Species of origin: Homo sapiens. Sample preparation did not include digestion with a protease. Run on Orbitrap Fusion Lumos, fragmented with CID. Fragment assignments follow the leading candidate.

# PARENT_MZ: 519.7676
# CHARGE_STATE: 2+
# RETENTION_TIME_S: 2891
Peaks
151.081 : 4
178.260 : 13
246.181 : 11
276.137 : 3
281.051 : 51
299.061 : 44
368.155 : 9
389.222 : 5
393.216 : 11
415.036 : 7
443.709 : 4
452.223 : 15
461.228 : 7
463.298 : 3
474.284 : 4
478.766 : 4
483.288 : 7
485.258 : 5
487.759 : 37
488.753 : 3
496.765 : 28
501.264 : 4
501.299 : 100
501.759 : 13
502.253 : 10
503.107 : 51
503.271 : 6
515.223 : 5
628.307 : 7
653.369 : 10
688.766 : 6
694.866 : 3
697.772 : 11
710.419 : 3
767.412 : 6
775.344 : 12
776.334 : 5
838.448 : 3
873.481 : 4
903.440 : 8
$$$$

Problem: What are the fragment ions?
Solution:
  246.18 y2
  368.16 b4-H2O
  389.22 IM[Oxidation]K internal
  393.22 y3
  452.22 b8-H2O(2+)
  461.23 b8(2+)
  515.22 b5-H2O
  628.31 b6-H2O
  653.37 y5
  767.41 y6
  775.34 b7-H2O
  776.33 b7-NH3
  838.45 y7
  903.44 b8-H2O

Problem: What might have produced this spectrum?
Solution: EAANFIM[Oxidation]KV, 0.99

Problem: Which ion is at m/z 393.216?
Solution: m/z 393.216, ion y3, the last 3 residues (MKV), charge 1+.

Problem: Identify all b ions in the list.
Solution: b8.

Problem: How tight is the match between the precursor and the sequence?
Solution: The calculated m/z is 519.7681, so the error is -0.9 ppm.